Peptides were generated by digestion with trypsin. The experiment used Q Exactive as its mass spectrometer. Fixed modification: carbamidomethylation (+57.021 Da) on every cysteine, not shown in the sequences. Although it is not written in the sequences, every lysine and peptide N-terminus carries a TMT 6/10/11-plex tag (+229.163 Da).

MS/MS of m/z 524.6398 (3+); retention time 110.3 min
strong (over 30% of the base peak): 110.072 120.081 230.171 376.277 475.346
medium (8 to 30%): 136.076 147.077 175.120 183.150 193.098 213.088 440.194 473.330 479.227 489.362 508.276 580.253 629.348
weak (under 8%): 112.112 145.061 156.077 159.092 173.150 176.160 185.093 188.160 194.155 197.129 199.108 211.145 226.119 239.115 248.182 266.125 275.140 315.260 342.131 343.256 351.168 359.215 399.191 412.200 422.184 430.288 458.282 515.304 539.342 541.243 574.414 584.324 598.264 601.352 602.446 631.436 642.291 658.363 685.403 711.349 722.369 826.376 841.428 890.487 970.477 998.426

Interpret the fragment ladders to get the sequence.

The precursor m/z of 524.6398 at charge 3+ translates to a neutral mass of 1570.898 Da.

For the y series, read from the C-terminus and start from water plus a proton (19.018):
y1 376.277: +357.259 = K(+229.16)
y2 489.362: +113.085 = L/I
y3 602.446: +113.084 = L/I
Last y ion to MH+: 969.46 = a stretch of undetermined residues

b ions read from the N-terminal end; the starting point is a proton (1.007):
b1 343.256: +342.249 = L/I with the terminal +229.16
b2 458.282: +115.026 = D
b3 515.304: +57.022 = G
b4 629.348: +114.044 = N
b6 841.428: +212.080 = a gap, perhaps D + P
b7 970.477: +129.049 = E
From the final b ion to the whole peptide (MH+ minus water): 583.42 = a stretch of undetermined residues

What the steps support is LDGN[gap 212.080]ELLK; they leave the rest open. Any L could be I.

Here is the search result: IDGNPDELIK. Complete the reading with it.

Gap 212.080 -> PD (212.080)
The peptide's calculated mass is 1570.897 Da.

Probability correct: 0.99
What each peak is:
230.171 → tag ion
315.260 → a1+
342.131 → int PDE
343.256 → b1+
376.277 → y1+
430.288 → a2+
458.282 → b2+
489.362 → y2+
515.304 → b3+
601.352 → a4+
602.446 → y3+
629.348 → b4+
841.428 → b6+
970.477 → b7+